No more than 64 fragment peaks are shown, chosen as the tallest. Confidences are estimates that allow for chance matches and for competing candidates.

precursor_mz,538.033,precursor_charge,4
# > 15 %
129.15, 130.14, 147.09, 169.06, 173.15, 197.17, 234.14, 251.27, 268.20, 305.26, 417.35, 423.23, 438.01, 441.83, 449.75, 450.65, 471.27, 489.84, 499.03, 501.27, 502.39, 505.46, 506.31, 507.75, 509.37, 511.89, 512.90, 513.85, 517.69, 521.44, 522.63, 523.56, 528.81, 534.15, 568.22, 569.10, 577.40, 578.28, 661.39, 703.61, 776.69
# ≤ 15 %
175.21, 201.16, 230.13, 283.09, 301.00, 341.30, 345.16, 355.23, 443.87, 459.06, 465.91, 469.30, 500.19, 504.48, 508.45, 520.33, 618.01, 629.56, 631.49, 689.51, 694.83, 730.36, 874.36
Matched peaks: 147.09 -> y1, 234.14 -> y2, 305.26 -> y3, 501.27 -> y5, 251.27 -> y5(2+), 730.36 -> y7, 449.75 -> y9(2+), 471.27 -> b4, 129.15 -> y1-H2O, 577.40 -> b10-H3PO4(2+), 661.39 -> b12-H3PO4(2+), 517.69 -> b14-H3PO4(3+), 502.39 -> y5 iso1
Assignment: QRADS[Phospho]RESLKPATKPVASK (prob. 60%) or QRADSRES[Phospho]LKPATKPVASK (prob. 40%)
Measured neutral mass: 2148.103 Da

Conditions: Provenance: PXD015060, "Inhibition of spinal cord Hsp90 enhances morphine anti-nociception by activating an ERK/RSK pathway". The sample analysed here came from Mus musculus. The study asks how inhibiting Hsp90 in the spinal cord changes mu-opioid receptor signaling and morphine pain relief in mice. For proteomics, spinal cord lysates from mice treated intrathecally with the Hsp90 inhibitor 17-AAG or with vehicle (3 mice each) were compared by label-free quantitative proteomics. Sample conditions: material: spinal cord lysate; extract: SDS-PAGE gel slice, in-gel trypsin digest. Instrument | Orbitrap Fusion Lumos. Fragment m/z values are accurate only to about 0.5.